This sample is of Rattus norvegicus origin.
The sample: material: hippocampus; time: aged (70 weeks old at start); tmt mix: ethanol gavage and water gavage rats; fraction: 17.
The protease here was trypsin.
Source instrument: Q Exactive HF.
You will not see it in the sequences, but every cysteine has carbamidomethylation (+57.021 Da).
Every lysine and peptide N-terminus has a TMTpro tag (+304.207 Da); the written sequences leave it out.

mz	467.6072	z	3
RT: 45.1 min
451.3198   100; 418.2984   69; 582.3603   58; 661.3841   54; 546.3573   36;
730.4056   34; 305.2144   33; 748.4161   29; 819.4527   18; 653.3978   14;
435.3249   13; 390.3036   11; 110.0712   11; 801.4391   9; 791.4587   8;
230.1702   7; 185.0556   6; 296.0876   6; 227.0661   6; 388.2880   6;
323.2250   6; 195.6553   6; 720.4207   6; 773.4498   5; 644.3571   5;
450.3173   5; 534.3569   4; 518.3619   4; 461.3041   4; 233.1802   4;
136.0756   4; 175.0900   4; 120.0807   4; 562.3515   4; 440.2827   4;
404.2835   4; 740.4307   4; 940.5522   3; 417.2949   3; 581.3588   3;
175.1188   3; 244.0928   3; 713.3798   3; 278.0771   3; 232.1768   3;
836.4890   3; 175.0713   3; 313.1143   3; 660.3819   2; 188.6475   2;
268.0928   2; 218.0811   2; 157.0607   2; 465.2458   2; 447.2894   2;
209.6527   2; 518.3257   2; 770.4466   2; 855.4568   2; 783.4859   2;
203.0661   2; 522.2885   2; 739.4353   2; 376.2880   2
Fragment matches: y1 at 451.32, y2 at 582.36, y3 at 653.40, y4 at 740.43, y5 at 855.46, b1 at 418.30, b2 at 546.36, b3 at 661.38, b4 at 748.42, b5 at 819.45, b3-NH3 at 644.36, b4-H2O at 730.41, b5-H2O at 801.44, a1 at 390.30, a2 at 518.36, a4 at 720.42, a5 at 791.46, internal DS-CO at 175.07, internal DS-H2O at 185.06, internal DS at 203.07, internal QD at 244.09, intact tag at 305.21
Assignment: LQDSAMK
Chance of being right: 99%
PTMs: only the fixed ones
Formula: C48[13C]14H107N11[15N]4O18S
Intensity explained: 76%
Protein's organism: Rattus norvegicus
Order taken from the database: none